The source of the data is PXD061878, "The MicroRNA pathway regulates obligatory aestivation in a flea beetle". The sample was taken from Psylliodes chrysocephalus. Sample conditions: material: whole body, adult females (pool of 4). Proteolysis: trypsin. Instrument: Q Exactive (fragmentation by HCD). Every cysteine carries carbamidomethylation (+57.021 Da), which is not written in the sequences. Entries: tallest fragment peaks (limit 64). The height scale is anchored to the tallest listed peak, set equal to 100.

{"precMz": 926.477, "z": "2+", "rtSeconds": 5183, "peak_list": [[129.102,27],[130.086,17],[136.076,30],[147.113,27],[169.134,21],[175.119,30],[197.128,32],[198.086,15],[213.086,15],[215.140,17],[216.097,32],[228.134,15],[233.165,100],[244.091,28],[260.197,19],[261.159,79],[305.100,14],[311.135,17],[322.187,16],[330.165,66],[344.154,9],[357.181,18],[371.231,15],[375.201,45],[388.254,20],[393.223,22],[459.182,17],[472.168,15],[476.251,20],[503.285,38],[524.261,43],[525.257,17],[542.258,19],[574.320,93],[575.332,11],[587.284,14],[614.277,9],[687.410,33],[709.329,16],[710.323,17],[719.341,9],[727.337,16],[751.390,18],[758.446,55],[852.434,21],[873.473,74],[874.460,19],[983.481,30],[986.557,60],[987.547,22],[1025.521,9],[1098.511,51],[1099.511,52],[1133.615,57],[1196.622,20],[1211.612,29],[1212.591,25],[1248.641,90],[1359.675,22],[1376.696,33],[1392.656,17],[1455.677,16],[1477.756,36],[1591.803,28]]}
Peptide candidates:
#1 FLNTQDFLDAIADQLK (almost certain)
Mods: none; Molecular formula: C84H130N20O27; Theoretical neutral mass: 1850.9414 Da; Cleavages seen: 14 of 15; Protein: Isocitrate dehydrogenase [NADP] (PSYICH_LOCUS5210, A0A9P0CM69); Termini: one end was not made by the enzyme; Order taken from the database: F1-L2
Peak annotations:
129.10 y1-H2O
130.09 y1-NH3
147.11 y1
198.09 int NT-H2O
216.10 int NT
228.13 int LN
233.17 a2
244.09 int QD
260.20 y2
261.16 b2
344.15 int NTQ
357.18 int DQL
371.23 y3-NH3
375.20 b3
388.25 y3
459.18 int NTQD
476.25 b4
503.29 y4
574.32 y5
587.28 b5-NH3
687.41 y6
719.34 b6
758.45 y7
873.47 y8
986.56 y9
1133.62 y10
1248.64 y11
1359.68 y12-NH3
1376.70 y12
1477.76 y13
1591.80 y14